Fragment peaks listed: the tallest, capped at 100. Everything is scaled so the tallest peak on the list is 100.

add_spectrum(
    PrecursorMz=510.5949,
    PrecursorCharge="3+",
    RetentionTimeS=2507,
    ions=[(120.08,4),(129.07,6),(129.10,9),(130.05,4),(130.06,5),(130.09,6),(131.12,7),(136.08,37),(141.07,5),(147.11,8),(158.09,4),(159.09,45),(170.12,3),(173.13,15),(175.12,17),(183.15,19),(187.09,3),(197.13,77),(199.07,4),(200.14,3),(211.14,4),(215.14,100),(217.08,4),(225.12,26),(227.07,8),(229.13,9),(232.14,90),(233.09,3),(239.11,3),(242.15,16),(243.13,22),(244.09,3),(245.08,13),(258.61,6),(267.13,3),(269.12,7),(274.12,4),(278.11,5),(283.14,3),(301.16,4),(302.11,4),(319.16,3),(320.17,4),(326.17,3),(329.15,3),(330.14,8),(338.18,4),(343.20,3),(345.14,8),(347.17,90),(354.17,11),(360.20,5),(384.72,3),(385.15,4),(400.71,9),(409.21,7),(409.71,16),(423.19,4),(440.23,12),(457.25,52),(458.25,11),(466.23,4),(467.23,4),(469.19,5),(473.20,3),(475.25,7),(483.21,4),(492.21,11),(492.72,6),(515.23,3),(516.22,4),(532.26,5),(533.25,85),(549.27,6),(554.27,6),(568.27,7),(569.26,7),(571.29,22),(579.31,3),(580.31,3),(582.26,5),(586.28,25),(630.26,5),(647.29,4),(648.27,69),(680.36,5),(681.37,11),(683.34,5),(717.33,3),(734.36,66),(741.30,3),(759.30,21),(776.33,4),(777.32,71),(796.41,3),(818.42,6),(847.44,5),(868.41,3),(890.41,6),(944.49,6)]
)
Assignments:
- 136.08: imm Y
- 158.09: y1-NH3
- 175.12: y1
- 225.12: b2-NH3
- 229.13: y4(2+)
- 242.15: b2
- 269.12: internal NPG
- 283.14: internal PGQ
- 326.17: b3-NH3
- 343.20: b3
- 345.14: internal QTD
- 360.20: y3
- 440.23: y4-NH3
- 457.25: y4
- 473.20: internal QTDQ
- 554.27: y5-NH3
- 568.27: b5-H2O
- 569.26: b5-NH3
- 571.29: y5
- 586.28: b5
- 683.34: b6
- 717.33: y6-NH3
- 734.36: y6
- 796.41: b7
- 847.44: y7
- 944.49: y8
Best candidate: LQTDQPIYNPGQR [very high, 99%]
Formula: C66H104N20O22; Cleavages seen: 9 of 12; Precursor neutral mass: 1528.763 Da

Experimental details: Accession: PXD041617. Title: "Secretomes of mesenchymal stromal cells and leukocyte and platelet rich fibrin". Taxonomy: Homo sapiens. Sample conditions: material: L-PRF conditioned medium; extract: conditioned medium, 3 kDa ultrafiltration. The peptides result from digestion with trypsin. Spectra were acquired by HCD fragmentation; the instrument was LTQ Orbitrap Elite.